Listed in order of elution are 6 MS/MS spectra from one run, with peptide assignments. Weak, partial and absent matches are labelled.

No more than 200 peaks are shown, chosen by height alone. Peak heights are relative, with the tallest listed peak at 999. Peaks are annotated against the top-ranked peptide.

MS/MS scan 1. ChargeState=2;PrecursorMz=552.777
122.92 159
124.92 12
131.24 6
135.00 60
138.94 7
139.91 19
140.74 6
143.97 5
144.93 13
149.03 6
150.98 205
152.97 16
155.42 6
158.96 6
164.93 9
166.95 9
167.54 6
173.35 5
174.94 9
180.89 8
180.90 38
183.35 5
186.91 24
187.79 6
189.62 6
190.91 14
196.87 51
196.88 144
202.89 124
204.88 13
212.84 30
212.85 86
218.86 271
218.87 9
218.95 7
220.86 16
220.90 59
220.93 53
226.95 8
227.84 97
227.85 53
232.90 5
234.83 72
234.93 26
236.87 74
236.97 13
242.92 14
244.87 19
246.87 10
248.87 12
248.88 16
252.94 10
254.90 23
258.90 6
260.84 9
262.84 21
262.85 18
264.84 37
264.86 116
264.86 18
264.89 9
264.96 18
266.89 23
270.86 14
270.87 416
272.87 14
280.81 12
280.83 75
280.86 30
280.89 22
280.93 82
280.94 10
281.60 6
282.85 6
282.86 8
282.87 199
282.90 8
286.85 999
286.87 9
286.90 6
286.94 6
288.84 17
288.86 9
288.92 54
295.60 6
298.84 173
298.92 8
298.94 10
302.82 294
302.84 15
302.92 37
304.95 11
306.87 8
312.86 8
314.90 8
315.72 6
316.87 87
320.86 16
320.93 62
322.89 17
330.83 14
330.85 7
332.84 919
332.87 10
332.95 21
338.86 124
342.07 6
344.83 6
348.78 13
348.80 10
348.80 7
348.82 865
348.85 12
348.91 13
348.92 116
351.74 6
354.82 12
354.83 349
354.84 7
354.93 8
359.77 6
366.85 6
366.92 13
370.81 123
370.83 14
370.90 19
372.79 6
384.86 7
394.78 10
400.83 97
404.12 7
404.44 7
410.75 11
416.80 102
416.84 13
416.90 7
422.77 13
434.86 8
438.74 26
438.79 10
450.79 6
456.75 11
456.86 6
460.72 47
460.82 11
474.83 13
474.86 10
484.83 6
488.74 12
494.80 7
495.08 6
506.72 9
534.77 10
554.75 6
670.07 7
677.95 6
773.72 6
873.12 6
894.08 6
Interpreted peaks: nothing assigned
Assignment: no reliable match

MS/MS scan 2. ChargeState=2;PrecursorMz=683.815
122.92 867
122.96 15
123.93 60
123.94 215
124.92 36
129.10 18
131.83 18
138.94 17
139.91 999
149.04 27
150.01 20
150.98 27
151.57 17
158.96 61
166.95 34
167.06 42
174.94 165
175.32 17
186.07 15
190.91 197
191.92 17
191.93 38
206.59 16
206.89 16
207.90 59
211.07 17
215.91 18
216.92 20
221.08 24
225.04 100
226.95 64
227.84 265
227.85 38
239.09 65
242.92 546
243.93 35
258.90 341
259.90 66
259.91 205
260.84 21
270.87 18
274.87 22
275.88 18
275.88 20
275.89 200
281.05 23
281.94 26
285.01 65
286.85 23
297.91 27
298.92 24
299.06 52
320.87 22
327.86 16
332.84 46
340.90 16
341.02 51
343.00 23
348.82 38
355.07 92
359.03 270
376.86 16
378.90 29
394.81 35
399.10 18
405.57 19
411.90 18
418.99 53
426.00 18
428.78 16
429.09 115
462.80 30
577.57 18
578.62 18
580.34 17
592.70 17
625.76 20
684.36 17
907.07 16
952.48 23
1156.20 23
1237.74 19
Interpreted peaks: nothing assigned
Assignment: not identified

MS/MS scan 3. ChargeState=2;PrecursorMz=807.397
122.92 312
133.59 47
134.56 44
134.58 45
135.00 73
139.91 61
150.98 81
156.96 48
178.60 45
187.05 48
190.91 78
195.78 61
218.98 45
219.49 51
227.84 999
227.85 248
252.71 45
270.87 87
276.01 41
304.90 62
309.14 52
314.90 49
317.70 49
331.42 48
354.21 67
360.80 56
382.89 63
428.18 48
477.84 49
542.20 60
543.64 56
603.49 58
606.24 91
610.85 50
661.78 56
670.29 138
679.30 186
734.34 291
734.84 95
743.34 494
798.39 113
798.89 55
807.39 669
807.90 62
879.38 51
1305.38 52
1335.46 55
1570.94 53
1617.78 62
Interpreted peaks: nothing assigned
Assignment: no confident match

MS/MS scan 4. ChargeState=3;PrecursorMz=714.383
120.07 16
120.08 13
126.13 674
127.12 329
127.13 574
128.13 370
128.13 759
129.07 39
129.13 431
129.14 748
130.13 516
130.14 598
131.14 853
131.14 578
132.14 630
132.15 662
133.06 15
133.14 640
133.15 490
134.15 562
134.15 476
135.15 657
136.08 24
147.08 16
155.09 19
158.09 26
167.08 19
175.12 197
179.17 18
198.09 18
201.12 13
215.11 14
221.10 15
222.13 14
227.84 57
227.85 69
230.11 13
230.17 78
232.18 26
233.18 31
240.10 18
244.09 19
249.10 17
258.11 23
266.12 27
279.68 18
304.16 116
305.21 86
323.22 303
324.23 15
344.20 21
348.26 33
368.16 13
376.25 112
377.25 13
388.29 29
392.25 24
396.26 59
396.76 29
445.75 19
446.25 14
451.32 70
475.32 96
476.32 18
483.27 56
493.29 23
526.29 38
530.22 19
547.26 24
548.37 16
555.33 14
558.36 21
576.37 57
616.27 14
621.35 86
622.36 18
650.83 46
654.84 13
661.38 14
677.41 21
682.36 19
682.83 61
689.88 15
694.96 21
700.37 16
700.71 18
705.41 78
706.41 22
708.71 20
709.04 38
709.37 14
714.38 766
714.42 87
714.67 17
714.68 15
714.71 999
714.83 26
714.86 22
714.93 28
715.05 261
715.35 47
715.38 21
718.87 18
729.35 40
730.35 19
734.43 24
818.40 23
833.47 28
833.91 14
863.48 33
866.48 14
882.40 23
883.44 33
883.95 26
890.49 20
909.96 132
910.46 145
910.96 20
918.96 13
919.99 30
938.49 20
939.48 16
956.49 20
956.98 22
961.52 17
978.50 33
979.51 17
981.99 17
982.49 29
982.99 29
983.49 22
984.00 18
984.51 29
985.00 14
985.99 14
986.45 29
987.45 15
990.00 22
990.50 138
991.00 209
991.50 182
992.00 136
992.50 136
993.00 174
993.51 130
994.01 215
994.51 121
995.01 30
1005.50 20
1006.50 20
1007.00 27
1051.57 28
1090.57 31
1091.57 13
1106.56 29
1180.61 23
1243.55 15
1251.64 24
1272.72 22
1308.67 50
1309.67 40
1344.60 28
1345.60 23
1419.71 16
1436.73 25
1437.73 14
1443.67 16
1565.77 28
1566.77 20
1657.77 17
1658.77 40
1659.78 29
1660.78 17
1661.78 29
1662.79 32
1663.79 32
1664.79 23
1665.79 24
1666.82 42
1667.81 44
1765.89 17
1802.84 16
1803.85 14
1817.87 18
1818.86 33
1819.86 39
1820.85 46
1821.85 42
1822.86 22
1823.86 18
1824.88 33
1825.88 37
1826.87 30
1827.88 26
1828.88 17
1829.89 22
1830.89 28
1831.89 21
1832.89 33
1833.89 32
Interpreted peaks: nothing assigned
Assignment: no peptide assigned

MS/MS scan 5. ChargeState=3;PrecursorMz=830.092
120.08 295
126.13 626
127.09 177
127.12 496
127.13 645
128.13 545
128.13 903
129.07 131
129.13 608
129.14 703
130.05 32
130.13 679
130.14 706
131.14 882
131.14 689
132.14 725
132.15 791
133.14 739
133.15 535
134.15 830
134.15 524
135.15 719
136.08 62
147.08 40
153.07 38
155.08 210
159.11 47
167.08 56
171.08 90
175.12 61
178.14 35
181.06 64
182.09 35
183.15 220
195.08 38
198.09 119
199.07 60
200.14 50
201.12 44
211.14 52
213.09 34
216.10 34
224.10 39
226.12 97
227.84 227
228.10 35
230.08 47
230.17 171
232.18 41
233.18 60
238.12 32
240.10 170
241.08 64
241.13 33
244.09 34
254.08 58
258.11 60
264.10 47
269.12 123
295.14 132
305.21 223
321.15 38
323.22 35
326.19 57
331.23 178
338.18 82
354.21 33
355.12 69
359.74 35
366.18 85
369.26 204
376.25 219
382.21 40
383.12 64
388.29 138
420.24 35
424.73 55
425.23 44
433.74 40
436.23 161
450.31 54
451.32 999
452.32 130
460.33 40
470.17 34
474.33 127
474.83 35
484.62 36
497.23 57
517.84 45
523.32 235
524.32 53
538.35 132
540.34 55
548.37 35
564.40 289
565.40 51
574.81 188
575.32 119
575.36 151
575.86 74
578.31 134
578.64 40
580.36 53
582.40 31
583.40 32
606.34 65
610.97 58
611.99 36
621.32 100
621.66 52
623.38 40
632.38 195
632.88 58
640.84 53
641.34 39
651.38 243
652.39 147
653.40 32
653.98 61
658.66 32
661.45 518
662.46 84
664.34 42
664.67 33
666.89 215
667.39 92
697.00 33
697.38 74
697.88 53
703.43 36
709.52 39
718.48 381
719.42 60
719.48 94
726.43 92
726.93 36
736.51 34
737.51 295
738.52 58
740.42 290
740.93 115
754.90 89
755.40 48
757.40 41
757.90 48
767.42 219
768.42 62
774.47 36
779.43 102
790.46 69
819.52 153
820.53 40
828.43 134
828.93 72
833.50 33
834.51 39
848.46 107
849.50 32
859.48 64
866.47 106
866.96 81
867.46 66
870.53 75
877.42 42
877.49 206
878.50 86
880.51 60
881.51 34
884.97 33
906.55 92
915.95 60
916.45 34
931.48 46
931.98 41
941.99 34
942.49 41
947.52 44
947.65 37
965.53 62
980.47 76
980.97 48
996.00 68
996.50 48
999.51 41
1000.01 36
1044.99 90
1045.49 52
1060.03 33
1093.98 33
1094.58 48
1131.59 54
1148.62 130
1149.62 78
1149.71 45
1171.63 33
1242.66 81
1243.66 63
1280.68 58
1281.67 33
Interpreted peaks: nothing assigned
Assignment: not identified

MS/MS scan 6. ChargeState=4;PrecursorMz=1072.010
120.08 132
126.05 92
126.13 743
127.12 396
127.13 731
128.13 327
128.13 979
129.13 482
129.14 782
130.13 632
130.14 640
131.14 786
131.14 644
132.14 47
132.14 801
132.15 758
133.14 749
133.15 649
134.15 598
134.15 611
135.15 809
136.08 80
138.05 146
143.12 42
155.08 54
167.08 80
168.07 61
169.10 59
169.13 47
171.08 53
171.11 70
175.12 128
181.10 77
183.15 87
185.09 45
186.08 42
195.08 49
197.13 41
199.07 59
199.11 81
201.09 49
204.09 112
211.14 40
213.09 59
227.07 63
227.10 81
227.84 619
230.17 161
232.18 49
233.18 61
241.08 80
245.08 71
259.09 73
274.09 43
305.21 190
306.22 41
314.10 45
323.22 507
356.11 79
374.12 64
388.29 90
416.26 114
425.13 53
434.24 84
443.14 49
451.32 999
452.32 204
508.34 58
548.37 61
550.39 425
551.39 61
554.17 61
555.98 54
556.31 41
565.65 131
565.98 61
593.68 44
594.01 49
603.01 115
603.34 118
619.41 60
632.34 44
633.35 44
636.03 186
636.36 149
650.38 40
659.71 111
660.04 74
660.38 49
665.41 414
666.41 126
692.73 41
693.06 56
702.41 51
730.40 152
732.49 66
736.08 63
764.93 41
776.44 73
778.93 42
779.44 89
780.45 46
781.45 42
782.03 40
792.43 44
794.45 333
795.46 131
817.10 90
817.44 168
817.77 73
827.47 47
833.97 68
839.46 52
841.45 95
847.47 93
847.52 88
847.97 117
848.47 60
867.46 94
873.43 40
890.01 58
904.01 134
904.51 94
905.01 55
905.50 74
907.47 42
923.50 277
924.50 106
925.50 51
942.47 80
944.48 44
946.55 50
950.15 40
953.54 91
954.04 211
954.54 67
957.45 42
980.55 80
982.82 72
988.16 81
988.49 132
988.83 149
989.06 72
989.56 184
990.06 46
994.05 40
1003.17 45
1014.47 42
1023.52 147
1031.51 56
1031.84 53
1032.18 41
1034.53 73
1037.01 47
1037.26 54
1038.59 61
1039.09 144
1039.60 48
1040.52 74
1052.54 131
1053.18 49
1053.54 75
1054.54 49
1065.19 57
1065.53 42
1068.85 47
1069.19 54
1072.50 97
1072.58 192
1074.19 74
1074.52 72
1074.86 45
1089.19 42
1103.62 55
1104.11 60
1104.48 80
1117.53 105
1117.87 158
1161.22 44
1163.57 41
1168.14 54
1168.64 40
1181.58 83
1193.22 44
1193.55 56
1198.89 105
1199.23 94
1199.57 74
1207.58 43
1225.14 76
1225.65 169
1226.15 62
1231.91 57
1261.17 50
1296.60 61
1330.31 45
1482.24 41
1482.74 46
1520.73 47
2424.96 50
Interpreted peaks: nothing assigned
Assignment: unidentified

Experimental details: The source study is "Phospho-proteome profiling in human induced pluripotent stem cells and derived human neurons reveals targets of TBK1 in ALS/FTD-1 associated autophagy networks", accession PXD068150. Sample: Homo sapiens. Experimental condition: method: TMTpro 18-plex, Orbitrap HCD MS2. Enzyme: trypsin. Tandem mass spectra were obtained by HCD.